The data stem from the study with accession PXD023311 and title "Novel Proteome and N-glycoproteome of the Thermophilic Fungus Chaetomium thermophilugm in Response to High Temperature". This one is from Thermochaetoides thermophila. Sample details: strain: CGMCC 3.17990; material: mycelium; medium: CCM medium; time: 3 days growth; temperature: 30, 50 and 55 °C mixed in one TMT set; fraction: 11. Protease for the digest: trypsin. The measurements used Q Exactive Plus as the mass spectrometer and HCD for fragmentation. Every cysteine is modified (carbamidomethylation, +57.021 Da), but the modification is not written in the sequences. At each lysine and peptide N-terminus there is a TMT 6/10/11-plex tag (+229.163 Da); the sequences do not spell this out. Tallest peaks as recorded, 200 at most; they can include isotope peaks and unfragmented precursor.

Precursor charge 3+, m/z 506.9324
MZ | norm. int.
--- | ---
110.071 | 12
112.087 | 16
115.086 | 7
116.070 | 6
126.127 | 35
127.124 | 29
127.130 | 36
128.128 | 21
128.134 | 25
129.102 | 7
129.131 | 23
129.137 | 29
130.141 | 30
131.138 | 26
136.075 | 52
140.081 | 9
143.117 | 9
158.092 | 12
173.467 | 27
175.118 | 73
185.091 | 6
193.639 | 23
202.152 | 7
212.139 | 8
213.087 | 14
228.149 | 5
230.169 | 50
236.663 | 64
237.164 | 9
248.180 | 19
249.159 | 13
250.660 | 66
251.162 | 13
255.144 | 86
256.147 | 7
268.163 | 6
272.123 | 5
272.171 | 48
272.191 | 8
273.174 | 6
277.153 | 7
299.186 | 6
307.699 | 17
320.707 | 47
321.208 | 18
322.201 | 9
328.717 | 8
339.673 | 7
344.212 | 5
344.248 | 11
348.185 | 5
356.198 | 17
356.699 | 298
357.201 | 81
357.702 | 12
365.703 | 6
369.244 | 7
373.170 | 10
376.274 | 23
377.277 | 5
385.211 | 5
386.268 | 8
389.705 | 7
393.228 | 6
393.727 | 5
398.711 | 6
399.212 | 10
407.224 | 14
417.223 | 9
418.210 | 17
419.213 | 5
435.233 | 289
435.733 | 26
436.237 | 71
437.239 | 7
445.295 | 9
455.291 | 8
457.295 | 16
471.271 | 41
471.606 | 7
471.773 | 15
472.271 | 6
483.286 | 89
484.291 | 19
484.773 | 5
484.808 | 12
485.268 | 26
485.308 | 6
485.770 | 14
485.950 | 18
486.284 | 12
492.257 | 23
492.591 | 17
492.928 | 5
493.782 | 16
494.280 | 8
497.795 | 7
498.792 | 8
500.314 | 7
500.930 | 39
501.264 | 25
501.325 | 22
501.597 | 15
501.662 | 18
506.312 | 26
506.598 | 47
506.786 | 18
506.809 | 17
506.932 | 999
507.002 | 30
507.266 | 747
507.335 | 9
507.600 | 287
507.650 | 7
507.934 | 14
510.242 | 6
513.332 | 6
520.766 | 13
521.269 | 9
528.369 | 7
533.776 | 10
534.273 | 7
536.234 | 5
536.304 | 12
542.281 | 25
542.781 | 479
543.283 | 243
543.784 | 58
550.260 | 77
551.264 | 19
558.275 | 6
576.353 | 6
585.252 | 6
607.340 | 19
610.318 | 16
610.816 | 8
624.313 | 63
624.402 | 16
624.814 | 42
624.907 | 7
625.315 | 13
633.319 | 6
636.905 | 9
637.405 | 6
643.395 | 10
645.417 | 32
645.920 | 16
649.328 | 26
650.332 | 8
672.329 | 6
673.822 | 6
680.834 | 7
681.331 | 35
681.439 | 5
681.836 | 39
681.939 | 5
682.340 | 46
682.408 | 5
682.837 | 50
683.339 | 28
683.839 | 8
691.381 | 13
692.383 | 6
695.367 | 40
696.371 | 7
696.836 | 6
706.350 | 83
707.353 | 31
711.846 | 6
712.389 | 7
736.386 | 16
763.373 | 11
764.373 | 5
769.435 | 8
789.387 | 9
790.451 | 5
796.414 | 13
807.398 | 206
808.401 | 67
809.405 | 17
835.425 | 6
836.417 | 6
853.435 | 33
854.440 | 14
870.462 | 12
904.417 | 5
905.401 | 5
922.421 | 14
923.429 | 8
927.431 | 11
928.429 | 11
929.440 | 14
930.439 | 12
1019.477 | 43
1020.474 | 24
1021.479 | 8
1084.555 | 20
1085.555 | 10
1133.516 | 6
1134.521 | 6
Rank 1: RNPDTGVDYPR
Estimated confidence: 0.99
Modifications: only the fixed ones | Formula: C62[13C]4H104N19[15N]O21 | Matched intensity: 79% | Bonds covered: 10 of 10 | Measured neutral mass: 1517.775 Da | Residues the ladder does not order: none
Fragment ions: 506.93 (p^3+), 507.27 (p^3+ iso1), 542.78 (b_8^2+), 356.70 (b_4^2+), 435.23 (y_3), 507.60 (p^3+ iso2), 543.28 (b_8^2+ iso1), 807.40 (y_7), 483.29 (b_2-NH3), 255.14 (y_2-NH3), 706.35 (y_6), 357.20 (b_4^2+ iso1), 550.26 (y_4), 175.12 (y_1), 436.24 (y_3 iso1), 808.40 (y_7 iso1), 250.66 (b_2^2+), 624.31 (b_9^2+), 543.78 (b_8^2+ iso2), 136.08 (imm. Y), 230.17 (intact tag), 272.17 (y_2), 1019.48 (y_9), 624.81 (b_9^2+ iso1), 695.37 (b_4-NH3), 500.93 (p-H2O^3+), 127.13 (reporter), 126.13 (reporter), 853.44 (b_6-NH3), 707.35 (y_6 iso1), 130.14 (reporter), 127.12 (reporter), 129.14 (reporter), 485.27 (b_7^2+), 649.33 (y_5), 131.14 (reporter), 128.13 (reporter), 501.26 (p-H2O^3+ iso1), 1020.47 (y_9 iso1), 129.13 (reporter), 193.64 (b_1^2+), 128.13 (reporter), 1084.56 (b_8), 551.26 (y_4 iso1), 484.29 (b_2-NH3 iso1), 418.21 (y_3-NH3), 809.41 (y_7 iso2), 112.09 (imm. R-NH3), 501.60 (p-H2O^3+ iso2), 485.77 (b_7^2+ iso1), 922.42 (y_8), 854.44 (b_6-NH3 iso1), 507.93 (p^3+ iso3), 213.09 (int(PD)), 407.22 (b_5^2+), 251.16 (b_2^2+ iso1), 625.32 (b_9^2+ iso2), 796.41 (b_5-NH3), 158.09 (y_1-NH3), 357.70 (b_4^2+ iso2), 870.46 (b_6), 1085.56 (b_8 iso1), 373.17 (int(DTGV)), 533.78 (b_8-H2O^2+), 789.39 (y_7-H2O), 417.22 (y_3-H2O), 650.33 (y_5 iso1), 1021.48 (y_9 iso2), 923.43 (y_8 iso1), 386.27 (b_1), 500.31 (b_2), 534.27 (b_8-H2O^2+ iso1), 712.39 (b_4), 696.37 (b_4-NH3 iso1), 437.24 (y_3 iso2), 256.15 (y_2-NH3 iso1), 1134.52 (y_10 iso1), 585.25 (int(PDTGVD)), 185.09 (int(PD-CO)), 1133.52 (y_10), 398.71 (b_5-NH3^2+), 510.24 (y_9^2+), 273.17 (y_2 iso1), 299.19 (b_3^2+), 348.19 (b_4-NH3^2+), 905.40 (y_8-NH3), 272.12 (int(GVD)), 904.42 (y_8-H2O), 419.21 (y_3-NH3 iso1)